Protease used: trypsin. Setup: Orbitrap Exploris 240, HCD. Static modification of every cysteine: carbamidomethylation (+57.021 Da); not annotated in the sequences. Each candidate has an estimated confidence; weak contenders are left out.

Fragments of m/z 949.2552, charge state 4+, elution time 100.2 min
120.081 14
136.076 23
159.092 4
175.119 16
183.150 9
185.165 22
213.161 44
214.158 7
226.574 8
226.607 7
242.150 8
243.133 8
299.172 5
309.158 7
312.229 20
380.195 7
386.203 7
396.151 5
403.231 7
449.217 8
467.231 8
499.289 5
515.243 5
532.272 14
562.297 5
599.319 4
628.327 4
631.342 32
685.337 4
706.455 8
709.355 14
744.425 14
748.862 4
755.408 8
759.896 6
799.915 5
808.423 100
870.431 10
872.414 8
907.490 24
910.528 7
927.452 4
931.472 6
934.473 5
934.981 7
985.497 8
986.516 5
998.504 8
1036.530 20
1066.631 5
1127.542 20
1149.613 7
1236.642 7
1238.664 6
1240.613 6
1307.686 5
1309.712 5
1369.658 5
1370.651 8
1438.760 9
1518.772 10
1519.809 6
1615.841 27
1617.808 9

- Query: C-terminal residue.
  Arginine, symbol R.

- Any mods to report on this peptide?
  No, none to report.

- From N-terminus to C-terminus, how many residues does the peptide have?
  A total of 36 residues.

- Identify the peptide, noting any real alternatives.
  {"VIVPPSLGFGVDGAELESGLQIPPNASLEYIVEIDR": "almost certain"}

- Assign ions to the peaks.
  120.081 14 imm F
136.076 23 imm Y
159.092 4 unassigned
175.119 16 y1
183.150 9 unassigned
185.165 22 a2
213.161 44 b2
214.158 7 unassigned
226.574 8 unassigned
226.607 7 unassigned
242.150 8 int(LQ)
243.133 8 int(EL)
299.172 5 int(GLQ)
309.158 7 int(PPN)
312.229 20 b3
380.195 7 int(PPNA)
386.203 7 y3-NH3
396.151 5 unassigned
403.231 7 y3
449.217 8 unassigned
467.231 8 unassigned
499.289 5 unassigned
515.243 5 y4-NH3
532.272 14 y4
562.297 5 unassigned
599.319 4 int(PPSLGF)
628.327 4 unassigned
631.342 32 y5
685.337 4 unassigned
706.455 8 b7
709.355 14 unassigned
744.425 14 y6
748.862 4 unassigned
755.408 8 unassigned
759.896 6 y13²⁺
799.915 5 y14-NH3²⁺
808.423 100 y14²⁺
870.431 10 unassigned
872.414 8 unassigned
907.490 24 y7
910.528 7 unassigned
927.452 4 unassigned
931.472 6 unassigned
934.473 5 unassigned
934.981 7 unassigned
985.497 8 unassigned
986.516 5 unassigned
998.504 8 unassigned
1036.530 20 y8
1066.631 5 b11
1127.542 20 unassigned
1149.613 7 y9
1236.642 7 y10
1238.664 6 b13
1240.613 6 unassigned
1307.686 5 y11
1309.712 5 b14
1369.658 5 unassigned
1370.651 8 unassigned
1438.760 9 b15
1518.772 10 y13
1519.809 6 unassigned
1615.841 27 y14
1617.808 9 unassigned